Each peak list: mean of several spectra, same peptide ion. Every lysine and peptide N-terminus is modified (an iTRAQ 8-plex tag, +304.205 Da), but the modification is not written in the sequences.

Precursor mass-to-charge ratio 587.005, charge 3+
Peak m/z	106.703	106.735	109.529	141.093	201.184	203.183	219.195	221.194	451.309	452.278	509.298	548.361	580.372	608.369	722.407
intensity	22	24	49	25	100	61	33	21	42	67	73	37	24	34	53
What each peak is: {"451.309": "y1 +K", "548.361": "y2 +P", "452.278": "b1 +F", "509.298": "b2 +G", "608.369": "b3 +V", "722.407": "b4 +N", "580.372": "a3"}
Assignment: FGVNEFVNPK
Probability correct: 0.99
Modifications: only the fixed ones
Monoisotopic mass: 1757.9926 Da
Matched intensity: 50%
Backbone bonds with an ion: 6 of 9
Taxon: Arabidopsis thaliana

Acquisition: Derived from Arabidopsis thaliana. Which fragmentation method? HCD.